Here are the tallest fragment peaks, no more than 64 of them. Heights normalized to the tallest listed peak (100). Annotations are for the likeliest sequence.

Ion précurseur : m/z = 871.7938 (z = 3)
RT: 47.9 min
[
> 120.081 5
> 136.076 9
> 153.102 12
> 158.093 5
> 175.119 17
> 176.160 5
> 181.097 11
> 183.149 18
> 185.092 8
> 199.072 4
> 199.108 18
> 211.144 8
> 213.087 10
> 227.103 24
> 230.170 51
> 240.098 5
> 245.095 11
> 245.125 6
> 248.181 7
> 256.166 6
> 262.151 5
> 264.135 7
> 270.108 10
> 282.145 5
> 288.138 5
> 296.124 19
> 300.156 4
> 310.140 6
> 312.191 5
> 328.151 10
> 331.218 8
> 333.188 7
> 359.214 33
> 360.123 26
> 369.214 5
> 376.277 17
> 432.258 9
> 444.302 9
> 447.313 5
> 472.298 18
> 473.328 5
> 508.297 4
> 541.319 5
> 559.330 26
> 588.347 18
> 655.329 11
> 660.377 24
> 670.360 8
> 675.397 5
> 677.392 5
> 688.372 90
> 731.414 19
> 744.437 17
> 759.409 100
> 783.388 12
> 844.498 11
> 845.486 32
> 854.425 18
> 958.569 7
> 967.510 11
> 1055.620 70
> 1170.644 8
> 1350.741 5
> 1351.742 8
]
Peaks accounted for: {"175.119": "y1 +R", "262.151": "y2 +S", "333.188": "y3 +A", "432.258": "y4 +V", "588.347": "y6 +GV", "744.437": "y8 +GV", "845.486": "y9 +T", "958.569": "y10 +I", "1055.620": "y11 +P", "1170.644": "y12 +D", "359.214": "b1 +[TMT6plex]-E", "472.298": "b2 +L", "559.330": "b3 +S", "688.372": "b4 +E", "759.409": "b5 +A", "158.093": "y1-NH3", "245.125": "y2-NH3", "1350.741": "y14-CH4SO", "541.319": "b3-H2O", "670.360": "b4-H2O", "331.218": "a1", "444.302": "a2", "660.377": "a4", "731.414": "a5", "181.097": "TP-H2O internal", "183.149": "LP-CO internal", "185.092": "DP-CO internal", "199.108": "TP internal", "211.144": "LP internal", "213.087": "DP internal", "227.103": "PE internal", "245.095": "PM[Oxidation] internal", "256.166": "VGV internal", "310.140": "PET-H2O internal", "312.191": "PIT internal", "328.151": "PET internal", "360.123": "PM[Oxidation]D internal", "369.214": "PITG internal", "230.170": "tag ion", "1351.742": "y14-CH4SO 13C"}
Peptide matches:
1. [TMT6plex]-ELSEALPETPM[Oxidation]DPITGVGVVASR, probability 0.99
Monoisotopic mass: 2612.3570 Da; Intensity explained: 79%; Backbone bonds with an ion: 15 of 22; Protein: Multivesicular body subunit 12B (Mvb12b, A0ABK0L6V2); Measured neutral mass: 2612.360 Da; Order not shown by the fragments: L6-M11, G16-V17, G18-V19

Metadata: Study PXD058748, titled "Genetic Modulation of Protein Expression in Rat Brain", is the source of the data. The sample was obtained from Rattus norvegicus. Sample details: material: whole brain. The digestion used trypsin. Fragment spectra were generated by HCD and measured on Orbitrap Fusion.